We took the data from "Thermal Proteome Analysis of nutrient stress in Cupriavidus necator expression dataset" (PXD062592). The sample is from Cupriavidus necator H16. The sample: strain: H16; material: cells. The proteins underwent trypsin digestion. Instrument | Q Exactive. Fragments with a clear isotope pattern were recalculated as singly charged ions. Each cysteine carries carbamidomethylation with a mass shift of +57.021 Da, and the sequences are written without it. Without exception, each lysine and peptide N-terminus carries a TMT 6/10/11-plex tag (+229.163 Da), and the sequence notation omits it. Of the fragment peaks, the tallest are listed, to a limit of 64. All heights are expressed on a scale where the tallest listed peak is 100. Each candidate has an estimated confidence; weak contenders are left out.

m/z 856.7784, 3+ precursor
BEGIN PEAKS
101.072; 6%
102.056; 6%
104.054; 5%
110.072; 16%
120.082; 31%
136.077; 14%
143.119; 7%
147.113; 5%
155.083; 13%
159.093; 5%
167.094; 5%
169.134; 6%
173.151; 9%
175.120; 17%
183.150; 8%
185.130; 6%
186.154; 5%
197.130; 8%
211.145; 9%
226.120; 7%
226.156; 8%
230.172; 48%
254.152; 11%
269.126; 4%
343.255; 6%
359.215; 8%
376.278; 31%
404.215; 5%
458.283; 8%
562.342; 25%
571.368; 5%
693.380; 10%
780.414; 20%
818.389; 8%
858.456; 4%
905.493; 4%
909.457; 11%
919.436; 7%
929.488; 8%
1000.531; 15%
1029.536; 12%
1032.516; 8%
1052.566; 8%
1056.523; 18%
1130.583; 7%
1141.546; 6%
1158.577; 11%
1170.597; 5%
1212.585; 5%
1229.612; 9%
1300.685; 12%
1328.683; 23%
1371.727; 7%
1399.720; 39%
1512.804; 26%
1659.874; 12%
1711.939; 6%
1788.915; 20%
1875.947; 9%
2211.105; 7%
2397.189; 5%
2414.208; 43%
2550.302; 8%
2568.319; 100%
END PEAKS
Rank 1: EVWNRDEAVALFESMGEK
Certainty: very strong, 99%
Other contenders: n/a
Formula: C108[13C]8H180N26[15N]2O35S; Matched intensity: 64%; Bonds covered: 14 of 17; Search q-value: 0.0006; Source protein: Threonine--tRNA ligase (thrS, Q0KBZ3); Species: Cupriavidus necator; Measured neutral mass: 2567.313 Da; Residues the ladder does not order: W3-D6
Ions assigned: 102.056 -> imm. E, 104.054 -> imm. M, 120.082 -> imm. F, 159.093 -> imm. W, 185.130 -> int(AL), 230.172 -> tag ion, 359.215 -> b1, 376.278 -> y1, 458.283 -> b2, 562.342 -> y3, 693.380 -> y4, 780.414 -> y5, 909.457 -> y6, 1029.536 -> b6, 1032.516 -> b16++, 1056.523 -> y7, 1130.583 -> a7, 1141.546 -> b7-NH3, 1158.577 -> b7, 1212.585 -> b8-NH3, 1229.612 -> b8, 1300.685 -> a9, 1328.683 -> b9, 1371.727 -> a10, 1399.720 -> b10, 1512.804 -> b11, 1659.874 -> b12, 1788.915 -> b13, 1875.947 -> b14, 2568.319 -> precursor